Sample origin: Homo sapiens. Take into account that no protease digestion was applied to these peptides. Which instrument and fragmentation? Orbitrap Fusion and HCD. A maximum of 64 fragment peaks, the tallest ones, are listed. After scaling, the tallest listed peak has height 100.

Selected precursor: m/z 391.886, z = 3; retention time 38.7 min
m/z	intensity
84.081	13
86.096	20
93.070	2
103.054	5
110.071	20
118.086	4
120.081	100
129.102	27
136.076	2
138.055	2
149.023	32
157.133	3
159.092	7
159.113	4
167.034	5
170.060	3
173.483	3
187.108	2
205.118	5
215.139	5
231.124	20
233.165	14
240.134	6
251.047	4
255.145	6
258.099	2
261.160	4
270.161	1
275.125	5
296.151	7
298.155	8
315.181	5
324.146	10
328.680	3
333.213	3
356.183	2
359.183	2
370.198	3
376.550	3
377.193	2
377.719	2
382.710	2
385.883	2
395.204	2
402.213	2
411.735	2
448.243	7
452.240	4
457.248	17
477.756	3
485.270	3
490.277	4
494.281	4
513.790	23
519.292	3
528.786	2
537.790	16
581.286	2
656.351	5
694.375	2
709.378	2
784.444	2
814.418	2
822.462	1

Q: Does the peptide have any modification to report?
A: Modifications to report: none.

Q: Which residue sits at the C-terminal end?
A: V = valine.

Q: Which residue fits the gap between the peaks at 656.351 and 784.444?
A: The peaks are 128.093 apart, matching lysine (K) with residue mass 128.095.

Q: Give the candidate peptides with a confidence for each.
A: {"FLEKHWKSV": "99%"}

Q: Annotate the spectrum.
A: K-NH3 immonium (84.081) | L/I immonium (86.096) | H immonium (110.071) | y1 (118.086) | F immonium (120.081) | W immonium (159.092) | y2-H2O (187.108) | y2 (205.118) | a2 (233.165) | b2 (261.160) | HW-CO internal (296.151) | WK internal (315.181) | HW internal (324.146) | y5^2 (328.680) | y3 (333.213) | EKH-H2O internal (377.193) | precursor-H2O^3 (385.883) | EKH internal (395.204) | WKS internal (402.213) | y7-H2O^2 (448.243) | KHW internal (452.240) | y7^2 (457.248) | b7^2 (485.270) | y8^2 (513.790) | y4 (519.292) | b8^2 (528.786) | EKHW internal (581.286) | y5 (656.351) | y6 (784.444)

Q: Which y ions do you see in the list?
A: y1, y2, y3, y4, y5, y6, y7 and y8.

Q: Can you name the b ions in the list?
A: b2, b7 and b8.